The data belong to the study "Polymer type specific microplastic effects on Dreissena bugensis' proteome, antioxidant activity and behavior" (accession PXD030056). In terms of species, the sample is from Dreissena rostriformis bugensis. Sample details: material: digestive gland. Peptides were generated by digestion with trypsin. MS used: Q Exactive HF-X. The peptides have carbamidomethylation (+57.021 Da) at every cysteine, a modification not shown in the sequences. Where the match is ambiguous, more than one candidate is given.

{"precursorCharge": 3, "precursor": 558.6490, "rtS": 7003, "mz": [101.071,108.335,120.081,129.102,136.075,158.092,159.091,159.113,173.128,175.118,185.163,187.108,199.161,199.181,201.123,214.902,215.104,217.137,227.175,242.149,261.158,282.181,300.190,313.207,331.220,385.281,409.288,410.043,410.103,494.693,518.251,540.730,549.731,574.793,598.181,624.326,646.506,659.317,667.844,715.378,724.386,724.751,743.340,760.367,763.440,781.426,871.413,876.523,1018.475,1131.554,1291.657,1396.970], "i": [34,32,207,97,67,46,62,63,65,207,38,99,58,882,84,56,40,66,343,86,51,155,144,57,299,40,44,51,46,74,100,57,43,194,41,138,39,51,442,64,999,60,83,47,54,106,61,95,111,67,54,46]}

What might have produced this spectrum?
LILSVLFQAENDRR (confidence 0.99)

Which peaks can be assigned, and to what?
101.071 = immonium Q, 120.081 = immonium F, 158.092 = y1-NH3, 159.113 = internal SV-CO, 173.128 = internal LS-CO, 175.118 = y1, 187.108 = internal SV, 199.181 = a2, 201.123 = internal LS, 227.175 = b2, 261.158 = internal LF, 282.181 = internal LSV-H2O, 300.190 = internal LSV, 313.207 = y2-H2O, 331.220 = y2, 518.251 = y8++, 574.793 = y9++, 624.326 = y10++, 667.844 = y11++, 715.378 = y12-H2O++, 724.386 = y12++, 743.340 = y6-NH3, 760.367 = y6, 1018.475 = y8-NH3, 1131.554 = y9-NH3

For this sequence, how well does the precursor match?
By calculation the m/z is 558.6493, which means an error of -0.5 ppm.

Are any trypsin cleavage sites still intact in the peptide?
No cut occurred after R13, so the count is 1.